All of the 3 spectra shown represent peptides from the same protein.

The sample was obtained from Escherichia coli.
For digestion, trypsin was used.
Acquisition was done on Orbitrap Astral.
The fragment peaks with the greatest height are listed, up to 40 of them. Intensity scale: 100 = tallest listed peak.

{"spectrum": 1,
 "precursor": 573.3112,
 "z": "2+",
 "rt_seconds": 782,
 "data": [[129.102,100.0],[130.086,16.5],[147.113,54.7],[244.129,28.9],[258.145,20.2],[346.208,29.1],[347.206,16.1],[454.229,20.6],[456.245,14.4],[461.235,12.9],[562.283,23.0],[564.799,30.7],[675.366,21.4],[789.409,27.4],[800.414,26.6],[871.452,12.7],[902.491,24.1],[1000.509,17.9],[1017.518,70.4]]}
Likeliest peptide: KDLNLTDAQK
Assignment confidence: 99%
Fragment assignments: y1-H2O at 129.10, y9 at 1017.52, y1 at 147.11, parent-NH3++ at 564.80, y3 at 346.21, b2 at 244.13, y7 at 789.41, b7 at 800.41, y8 at 902.49, y5 at 562.28, y6 at 675.37, b4-NH3 at 454.23, y2-NH3 at 258.15, y1-NH3 at 130.09, internal DLNL at 456.25, y4 at 461.24, b8 at 871.45

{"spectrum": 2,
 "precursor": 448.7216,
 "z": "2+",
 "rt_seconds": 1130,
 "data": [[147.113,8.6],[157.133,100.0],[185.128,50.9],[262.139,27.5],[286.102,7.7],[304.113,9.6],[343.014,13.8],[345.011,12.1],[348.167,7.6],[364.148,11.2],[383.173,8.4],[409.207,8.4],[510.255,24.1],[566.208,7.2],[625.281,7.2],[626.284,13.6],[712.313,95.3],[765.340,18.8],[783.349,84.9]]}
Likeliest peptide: IASDTFDK
Assignment confidence: 99%
Fragment assignments: a2 at 157.13, y6 at 712.31, y7 at 783.35, b2 at 185.13, y2 at 262.14, y4 at 510.26, y7-H2O at 765.34, internal DTF at 364.15, internal SDT at 304.11, y1 at 147.11, y3 at 409.21, y7-H2O++ at 383.17, internal SDT-H2O at 286.10, y5 at 625.28

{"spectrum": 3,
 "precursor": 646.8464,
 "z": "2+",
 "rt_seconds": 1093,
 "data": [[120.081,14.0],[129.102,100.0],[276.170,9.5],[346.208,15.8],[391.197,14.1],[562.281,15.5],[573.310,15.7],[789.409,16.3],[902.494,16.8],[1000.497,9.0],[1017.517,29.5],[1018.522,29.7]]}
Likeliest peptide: FKDLNLTDAQK
Assignment confidence: 99%
Fragment assignments: y1-H2O at 129.10, b9 at 1018.52, y9 at 1017.52, y8 at 902.49, y7 at 789.41, y3 at 346.21, y10++ at 573.31, y5 at 562.28, b3 at 391.20, F immonium at 120.08, b2 at 276.17

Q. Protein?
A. Periplasmic chaperone Spy (spy, Q8XDZ4).

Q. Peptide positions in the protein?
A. FKDLNLTDAQK (52-62), KDLNLTDAQK (53-62), IASDTFDK (91-98).

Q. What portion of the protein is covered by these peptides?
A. The peptides include 19 of the 161 residues of the protein (12%).